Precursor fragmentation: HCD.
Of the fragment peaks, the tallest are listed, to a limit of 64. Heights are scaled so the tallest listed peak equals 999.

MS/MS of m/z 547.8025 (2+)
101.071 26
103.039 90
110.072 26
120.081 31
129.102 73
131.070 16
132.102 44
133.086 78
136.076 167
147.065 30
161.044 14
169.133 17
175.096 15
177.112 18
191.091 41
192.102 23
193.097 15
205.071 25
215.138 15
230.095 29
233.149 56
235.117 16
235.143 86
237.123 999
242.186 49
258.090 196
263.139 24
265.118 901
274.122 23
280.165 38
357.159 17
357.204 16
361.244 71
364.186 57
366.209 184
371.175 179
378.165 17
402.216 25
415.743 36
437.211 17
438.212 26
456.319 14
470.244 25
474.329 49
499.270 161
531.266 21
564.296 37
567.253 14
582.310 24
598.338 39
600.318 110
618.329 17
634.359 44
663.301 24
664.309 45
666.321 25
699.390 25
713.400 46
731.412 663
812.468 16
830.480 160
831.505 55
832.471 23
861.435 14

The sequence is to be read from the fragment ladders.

The precursor at m/z 547.8025, charge 2+, has a neutral mass of 1093.590 Da.

y series, reading in from the C-terminus, initial value water plus a proton (19.018):
y1 132.102: +113.084 = L/I
y2 233.149: +101.047 = T
y3 361.244: +128.095 = K
y4 474.329: +113.085 = L/I
y5 634.359: +160.030 = C(+57.02)
y6 731.412: +97.053 = P
y7 830.480: +99.068 = V
Intact peptide (MH+) less the final y ion: 264.12 = a gap, perhaps T + Y

b ladder as read from the N-terminus, with a proton (1.007) as the base:
b2 265.118: +264.111 = a gap, perhaps T + Y
b3 364.186: +99.068 = V

The steps fix (264.111 Da)VPC[+57.0215]LKTL, where a mass stands for residues that they leave open. Mass does not tell L from I, so L stands for either.

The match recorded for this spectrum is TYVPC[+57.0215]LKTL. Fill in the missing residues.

- TY: calculated 264.111, observed 264.111
The whole peptide comes to 1093.584 Da, against 1093.590 measured.

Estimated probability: 99%
Peak assignments:
| m/z | ion |
|---|---|
| 132.102 | y1 |
| 136.076 | immonium Y |
| 215.138 | y2-H2O |
| 230.095 | internal PC[+57.0215]-CO |
| 233.149 | y2 |
| 235.143 | internal YV-CO |
| 237.123 | a2 |
| 242.186 | internal LK |
| 258.090 | internal PC[+57.0215] |
| 263.139 | internal YV |
| 265.118 | b2 |
| 274.122 | internal C[+57.0215]L |
| 357.159 | internal VPC[+57.0215] |
| 357.204 | y6-H2O++ |
| 361.244 | y3 |
| 364.186 | b3 |
| 366.209 | y6++ |
| 371.175 | internal PC[+57.0215]L |
| 402.216 | internal C[+57.0215]LK |
| 415.743 | y7++ |
| 456.319 | y4-H2O |
| 470.244 | internal VPC[+57.0215]L |
| 474.329 | y4 |
| 499.270 | internal PC[+57.0215]LK |
| 600.318 | internal PC[+57.0215]LKT |
| 634.359 | y5 |
| 713.400 | y6-H2O |
| 731.412 | y6 |
| 812.468 | y7-H2O |
| 830.480 | y7 |